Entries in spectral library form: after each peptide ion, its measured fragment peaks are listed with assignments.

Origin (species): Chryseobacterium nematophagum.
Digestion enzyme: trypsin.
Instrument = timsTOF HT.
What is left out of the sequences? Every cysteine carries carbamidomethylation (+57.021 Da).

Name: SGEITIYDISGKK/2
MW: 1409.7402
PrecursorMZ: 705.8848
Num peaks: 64
243.134 1 EI internal
246.108 1 a3
274.104 22 b3
326.170 1 EIT-H2O internal
330.128 1
332.232 2 y3
341.182 2
344.183 1 EIT internal
357.139 2
359.193 4 a4
360.190 1
369.177 1 b4-H2O
375.152 2
387.187 7 b4
392.183 1 IYD internal
401.254 1 y4-H2O
419.264 11 y4
442.230 2
452.210 2
452.213 1
452.225 1
460.241 2 a5
470.226 17 b5-H2O
480.212 1
488.235 13 b5
493.230 3 TIYD internal
501.263 2
532.347 14 y5
555.306 1
555.318 2
560.333 1
565.300 2
573.319 1
573.329 2 a6
583.308 12 b6-H2O
588.309 1
601.321 5 b6
633.281 1
633.293 1
647.374 21 y6
664.331 2
693.340 1
696.873 6 precursor-H2O²⁺
732.353 1
746.374 2 b7-H2O
764.374 2
792.423 2 y7-H2O
810.436 82 y7
812.453 2
861.389 1
879.417 1 b8
923.520 50 y8
1006.556 2 y9-H2O
1008.560 1
1024.569 100 y9
1137.653 32 y10
1139.676 1
1248.683 6 y11-H2O
1266.698 8 y11
1323.724 7 y12
1375.723 2
1392.738 12
1409.702 1
1410.750 98 precursor
Confidence in the match: firm

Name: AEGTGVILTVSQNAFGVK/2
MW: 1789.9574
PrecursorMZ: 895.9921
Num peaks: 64
303.207 6 y3
359.155 22 b4
370.176 6
398.167 5 b5-H2O
398.205 12
413.206 7
416.181 18 b5
426.195 14
426.204 8
428.256 10
444.209 8
450.269 22 y4
451.231 5
469.244 9
470.223 7
487.245 9
487.253 41 a6
497.224 17
497.235 41 b6-H2O
511.252 7
515.249 47 b6
521.308 8 y5
529.302 8
539.282 12
564.303 8
583.315 21
584.305 5
600.340 24 a7
610.323 17 b7-H2O
628.331 28 b7
635.345 9
635.357 7 y6
642.393 8
652.360 5
679.369 6
697.352 9
711.366 6
723.393 9
723.409 5 b8-H2O
729.377 12
741.407 23 b8
741.425 16
763.408 11 y7
810.439 9
811.459 6
824.453 19 b9-H2O
827.449 10
842.466 11 b9
850.445 100 y8
851.438 13
877.979 6
887.487 8 precursor-NH3²⁺
923.523 8 b10-H2O
949.513 65 y9
1050.565 64 y10
1051.593 5
1163.639 98 y11
1258.721 7 y12-H2O
1276.728 95 y12
1376.803 8
1432.818 7 y14
1433.817 11 y14 M+1
1527.823 19
1790.957 19 precursor
Confidence in the match: firm

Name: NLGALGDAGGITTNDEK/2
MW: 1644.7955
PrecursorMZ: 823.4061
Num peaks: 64
244.166 4
285.155 5 b3
339.161 3 b4-NH3
348.126 3
356.191 10 b4
356.196 8
357.249 7
452.250 6 b5-NH3
457.223 3
469.276 5 b5
509.274 4 b6-NH3
520.313 3
563.216 3
567.215 3
606.270 6 y5
606.292 3
641.320 5 b7
653.373 3
668.271 3
683.373 8
695.334 3 b8-NH3
699.833 3
702.346 4
702.402 3
707.317 21 y6
712.362 4 b8
751.378 4 b9-H2O
757.351 4
762.373 3
770.377 4
814.931 9
820.409 3 y7
869.476 9
877.432 9 y8
934.447 14 y9
939.494 3 b11
997.535 4
1005.481 7 y10
1084.572 14
1120.513 5 y11
1177.535 31 y12
1212.624 3
1290.620 16 y13
1299.653 3
1361.661 4 y14
1417.631 6
1418.657 3
1418.677 5 y15
1418.683 13
1418.693 3
1500.760 6
1502.694 3
1530.704 6
1531.765 7 y16
1533.729 3
1541.755 3
1611.796 3
1627.793 14
1627.850 11
1629.772 4
1644.695 8
1644.794 30
1645.871 100
1646.822 38
Confidence in the match: firm

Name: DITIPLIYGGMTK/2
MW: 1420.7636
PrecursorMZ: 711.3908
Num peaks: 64
312.154 19 b3-H2O
324.229 2 IPL internal
330.168 12 b3
372.185 2
380.221 1
404.153 1
415.257 1
425.242 10 b4-H2O
428.253 1
436.222 3 y4
493.248 5 y5
541.339 2
544.314 1 PLIYG internal
545.802 2
559.344 1
559.352 1
579.349 2
601.335 3 PLIYGG internal
622.240 1
635.392 1
655.369 1
656.310 13 y6
656.374 1
656.387 1
658.380 1
670.910 2
677.369 4
677.705 2
685.704 1
686.376 1
687.436 4
691.382 1
704.379 1
732.379 3
735.302 1
735.439 1
769.391 9 y7
788.391 1
793.338 3
817.418 1
830.395 1
833.415 1
835.385 1
851.423 1
864.367 5
864.388 1
881.484 7
897.507 2
914.550 2
914.570 3
916.571 1
946.509 4
946.521 2
961.519 2 y9-H2O
977.456 4
979.531 100 y9
980.496 3
1025.584 1
1043.609 4
1087.630 1
1092.616 6 y10
1157.686 1
1193.667 3 y11
1195.661 1
Confidence in the match: firm